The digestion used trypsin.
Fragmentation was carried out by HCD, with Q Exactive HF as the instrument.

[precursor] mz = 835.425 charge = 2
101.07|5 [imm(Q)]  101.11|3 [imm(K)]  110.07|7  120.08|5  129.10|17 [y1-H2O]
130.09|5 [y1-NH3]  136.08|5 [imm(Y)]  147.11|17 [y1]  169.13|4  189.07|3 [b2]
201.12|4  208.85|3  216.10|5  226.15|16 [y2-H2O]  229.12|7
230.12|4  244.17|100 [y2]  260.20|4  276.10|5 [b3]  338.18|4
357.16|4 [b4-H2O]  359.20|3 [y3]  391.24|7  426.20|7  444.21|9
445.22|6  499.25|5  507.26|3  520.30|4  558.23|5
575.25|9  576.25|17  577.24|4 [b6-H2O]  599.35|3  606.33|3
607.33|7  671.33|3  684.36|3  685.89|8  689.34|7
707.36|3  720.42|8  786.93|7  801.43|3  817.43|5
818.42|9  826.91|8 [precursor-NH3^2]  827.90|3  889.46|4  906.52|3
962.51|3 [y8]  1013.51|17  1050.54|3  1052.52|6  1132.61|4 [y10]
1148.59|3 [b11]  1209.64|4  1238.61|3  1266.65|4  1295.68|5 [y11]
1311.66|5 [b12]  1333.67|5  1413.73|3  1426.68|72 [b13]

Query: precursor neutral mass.
Take the m/z, subtract 1.00728, multiply what remains by 2, and you get 1668.835 Da.

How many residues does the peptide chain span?
15 residues.

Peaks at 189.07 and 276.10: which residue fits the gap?
Measured gap 87.03 versus residue mass 87.03: a match to serine (S).

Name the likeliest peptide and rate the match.
1) GMSVYGLGRQVYDPK (prob. 99%)

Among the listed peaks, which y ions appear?
y1, y2, y3, y8, y10 and y11.

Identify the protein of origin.
Calponin-3 (Cnn3, Q9DAW9), residues 257 to 271.